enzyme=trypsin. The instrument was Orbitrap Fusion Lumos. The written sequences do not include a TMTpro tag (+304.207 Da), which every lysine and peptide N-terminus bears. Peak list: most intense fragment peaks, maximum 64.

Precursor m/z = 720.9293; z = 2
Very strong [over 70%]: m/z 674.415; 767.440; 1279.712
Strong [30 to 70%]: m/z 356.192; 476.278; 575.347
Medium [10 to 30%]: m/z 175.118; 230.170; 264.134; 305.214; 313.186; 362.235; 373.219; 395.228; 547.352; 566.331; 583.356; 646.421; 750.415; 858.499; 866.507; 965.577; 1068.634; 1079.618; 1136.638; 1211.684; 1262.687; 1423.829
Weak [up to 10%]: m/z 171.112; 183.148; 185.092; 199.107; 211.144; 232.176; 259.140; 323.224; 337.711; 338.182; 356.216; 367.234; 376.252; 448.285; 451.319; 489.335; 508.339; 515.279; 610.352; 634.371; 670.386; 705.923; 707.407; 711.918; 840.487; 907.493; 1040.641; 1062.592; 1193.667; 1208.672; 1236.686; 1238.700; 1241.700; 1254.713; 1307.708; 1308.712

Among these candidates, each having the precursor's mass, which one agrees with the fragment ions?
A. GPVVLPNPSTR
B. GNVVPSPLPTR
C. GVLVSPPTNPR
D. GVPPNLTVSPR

B, i.e. GNVVPSPLPTR. Matched b and y ions by option: 3 for A, 14 for B, 3 for C and 3 for D.

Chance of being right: 99%
Peak assignments: 171.112 = int(PT-28), 175.118 = y1, 183.148 = int(PL-28), 185.092 = int(PS), 199.107 = int(PT), 211.144 = int(PL), 259.140 = y2-17, 305.214 = intact tag, 313.186 = int(NVV), 356.192 = y3-17, 362.235 = b1, 373.219 = y3, 395.228 = int(PSPL), 448.285 = a2, 476.278 = b2, 547.352 = a3, 566.331 = y5-17, 575.347 = b3, 583.356 = y5, 646.421 = a4, 670.386 = y6, 674.415 = b4, 711.918 = precursor-18^2, 750.415 = y7-17, 767.440 = y7, 840.487 = b6-18, 858.499 = b6, 866.507 = y8, 965.577 = y9, 1040.641 = a8, 1062.592 = y10-17, 1068.634 = b8, 1079.618 = y10